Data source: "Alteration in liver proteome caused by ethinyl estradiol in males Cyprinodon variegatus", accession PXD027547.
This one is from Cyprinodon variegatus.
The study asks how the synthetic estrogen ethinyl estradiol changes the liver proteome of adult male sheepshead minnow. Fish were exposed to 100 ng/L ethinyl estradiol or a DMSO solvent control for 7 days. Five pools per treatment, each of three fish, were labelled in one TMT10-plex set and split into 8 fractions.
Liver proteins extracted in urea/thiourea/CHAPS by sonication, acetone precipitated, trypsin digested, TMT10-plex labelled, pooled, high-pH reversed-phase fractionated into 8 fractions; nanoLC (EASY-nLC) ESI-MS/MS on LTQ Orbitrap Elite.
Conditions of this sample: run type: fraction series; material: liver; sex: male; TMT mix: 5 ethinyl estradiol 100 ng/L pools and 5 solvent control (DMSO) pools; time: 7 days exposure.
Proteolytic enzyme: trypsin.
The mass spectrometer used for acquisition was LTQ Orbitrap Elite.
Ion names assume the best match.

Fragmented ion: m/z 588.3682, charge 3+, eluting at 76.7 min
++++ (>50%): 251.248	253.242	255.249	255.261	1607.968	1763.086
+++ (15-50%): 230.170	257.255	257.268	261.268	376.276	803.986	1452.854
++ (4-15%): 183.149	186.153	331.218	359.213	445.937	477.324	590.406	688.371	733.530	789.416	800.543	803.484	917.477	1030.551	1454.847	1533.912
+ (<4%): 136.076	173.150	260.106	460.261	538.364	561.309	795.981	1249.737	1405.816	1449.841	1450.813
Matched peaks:
376.276 y1 +K(+229.16)
733.530 y2 +K(+229.16)
538.364 y5^2 +TQL
359.213 b1 +(+229.16)-E
460.261 b2 +T
688.371 b4 +EV
789.416 b5 +T
917.477 b6 +Q
1030.551 b7 +L
331.218 a1
561.309 a3
1763.086 p
230.170 cleaved tag
Peptide call: (+229.16)-ETEVTQLK(+229.16)K(+229.16) (prob. 90%)
Error: +1.1 ppm
Bonds covered: 7 of 8
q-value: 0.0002
Protein's organism: Cyprinodon variegatus
Residues whose order the peaks leave open: E3-V4